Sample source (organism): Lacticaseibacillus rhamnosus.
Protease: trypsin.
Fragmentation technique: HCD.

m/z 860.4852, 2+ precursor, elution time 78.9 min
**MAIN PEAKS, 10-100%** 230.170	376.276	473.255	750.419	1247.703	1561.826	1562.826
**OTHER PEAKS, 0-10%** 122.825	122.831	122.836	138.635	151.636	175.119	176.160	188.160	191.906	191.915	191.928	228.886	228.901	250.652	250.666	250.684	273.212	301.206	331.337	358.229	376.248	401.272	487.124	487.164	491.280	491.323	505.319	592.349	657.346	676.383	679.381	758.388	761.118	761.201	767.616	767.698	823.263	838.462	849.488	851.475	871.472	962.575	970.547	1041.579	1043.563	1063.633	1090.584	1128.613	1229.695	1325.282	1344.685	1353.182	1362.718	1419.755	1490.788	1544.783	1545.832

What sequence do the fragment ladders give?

The precursor is at m/z 860.4852, its charge is 2+, and its neutral mass is 1718.956 Da.

y-ion ladder, read starting at the C-terminus, from H2O plus a proton (19.018):
y1 376.276: +357.258 = K(+229.16)
y2 505.319: +129.043 = E
y3 592.349: +87.030 = S
y4 679.381: +87.032 = S
y5 750.419: +71.038 = A
y6 849.488: +99.069 = V
y7 962.575: +113.087 = L/I
y? 1247.703: +285.128 = a gap, perhaps E + R, or V + W
y? 1419.755: +172.052 = a gap, perhaps D + G
Delta mass, final y ion to intact peptide (MH+): 300.21 = A with the terminal +229.16

b series, reading in from the N-terminus, initial value a proton (1.007):
b1 301.206: +300.199 = A with the terminal +229.16
b2 358.229: +57.023 = G
b3 473.255: +115.026 = D
b5 657.346: +184.091 = a gap, perhaps P + S
b6 758.388: +101.042 = T
b7 871.472: +113.084 = L/I
b8 970.547: +99.075 = V
b9 1041.579: +71.032 = A
b10 1128.613: +87.034 = S
b12 1344.685: +216.072 = a gap, perhaps D + T, or E + S
Step from the last b ion to MH+ less water: 357.27 = K(+229.16)

Reading, N- to C-terminus: (+229.16)-AGD<gap 184.091>TLVASSEK(+229.16) (unresolved stretches are given as masses). Read L as L or I.

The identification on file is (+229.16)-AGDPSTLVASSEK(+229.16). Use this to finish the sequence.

PS accounts for the 184.091 gap (calc. 184.085).
Its calculated mass is 1718.946 Da, and the precursor gives 1718.956.

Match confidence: high
Fragment annotation:
y(1) 376.276
y(2) 505.319
y(3) 592.349
y(4) 679.381
y(5) 750.419
y(6) 849.488
y(7) 962.575
y(10) 1247.703
y(12) 1419.755
b(1) 301.206
b(2) 358.229
b(3) 473.255
b(5) 657.346
b(6) 758.388
b(7) 871.472
b(8) 970.547
b(9) 1041.579
b(10) 1128.613
b(12) 1344.685
y(10)-H2O 1229.695
a(1) 273.212
p-H2O++ 851.475
whole tag 230.170